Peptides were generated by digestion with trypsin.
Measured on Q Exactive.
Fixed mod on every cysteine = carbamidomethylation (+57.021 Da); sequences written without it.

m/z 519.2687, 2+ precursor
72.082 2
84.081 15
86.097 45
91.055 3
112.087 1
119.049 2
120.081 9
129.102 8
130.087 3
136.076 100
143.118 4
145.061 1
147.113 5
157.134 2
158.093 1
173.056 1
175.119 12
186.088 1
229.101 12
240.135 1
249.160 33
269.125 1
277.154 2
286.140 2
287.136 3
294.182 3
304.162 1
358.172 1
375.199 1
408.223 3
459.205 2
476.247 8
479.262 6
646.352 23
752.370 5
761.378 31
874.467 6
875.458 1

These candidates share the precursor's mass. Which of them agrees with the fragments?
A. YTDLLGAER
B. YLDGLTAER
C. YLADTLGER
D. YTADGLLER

B, i.e. YLDGLTAER.

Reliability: high
Matched peaks:
L/I immonium: 86.097
R-NH3 immonium: 112.087
Y immonium: 136.076
int(DG-CO): 145.061
y1-NH3: 158.093
int(DG): 173.056
y1: 175.119
a2: 249.160
b2: 277.154
int(LDG): 286.140
y2-NH3: 287.136
y2: 304.162
y3-NH3: 358.172
y3: 375.199
y4: 476.247
y6: 646.352
y7: 761.378
y8: 874.467